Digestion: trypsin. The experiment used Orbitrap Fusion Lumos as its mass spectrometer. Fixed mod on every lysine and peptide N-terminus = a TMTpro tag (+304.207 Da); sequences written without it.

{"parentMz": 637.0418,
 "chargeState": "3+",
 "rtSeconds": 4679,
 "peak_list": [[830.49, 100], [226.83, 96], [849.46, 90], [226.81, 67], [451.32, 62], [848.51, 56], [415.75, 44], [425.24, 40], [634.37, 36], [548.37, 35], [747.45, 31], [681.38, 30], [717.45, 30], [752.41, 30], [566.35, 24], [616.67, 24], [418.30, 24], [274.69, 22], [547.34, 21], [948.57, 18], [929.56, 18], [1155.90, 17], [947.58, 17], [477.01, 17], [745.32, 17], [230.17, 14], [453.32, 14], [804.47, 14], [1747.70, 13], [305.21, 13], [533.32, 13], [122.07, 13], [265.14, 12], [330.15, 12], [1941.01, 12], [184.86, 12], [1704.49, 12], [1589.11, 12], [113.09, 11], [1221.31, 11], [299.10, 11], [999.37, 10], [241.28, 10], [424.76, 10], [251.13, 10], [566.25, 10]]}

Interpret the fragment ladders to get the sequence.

The precursor has m/z 637.0418 and charge 3+, which gives a neutral mass of 1908.104 Da.

y ladder from the C-terminus, baseline water + proton = 19.018:
y1 451.32: +432.30 = K(+304.21)
y2 566.35: +115.03 = D
y3 681.38: +115.03 = D
y4 752.41: +71.03 = A
y5 849.46: +97.05 = P
Mass difference, last y ion to MH+: 1059.65 = a stretch of undetermined residues

b series, read from the N-terminus, beginning at a proton (1.007):
b1 418.30: +417.29 = L/I with the terminal +304.21
b2 547.34: +129.04 = E
b3 634.37: +87.03 = S
b4 747.45: +113.08 = L/I
b5 848.51: +101.06 = T
b6 947.58: +99.07 = V

Joining the ladders at b 947.58 and y 849.46: 113.08 = L/I

Answer: the peptide is LESITVLPADDK, with calculated mass 1908.106 Da. Caveat: nothing in these steps tells L from I.

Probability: 0.99
Identified fragments: tag ion = 305.21, b1 = 418.30, y5++ = 425.24, y1 = 451.32, b2 = 547.34, y2 = 566.35, b3 = 634.37, y3 = 681.38, b4 = 747.45, y4 = 752.41, b5-H2O = 830.49, b5 = 848.51, y5 = 849.46, b6-H2O = 929.56, b6 = 947.58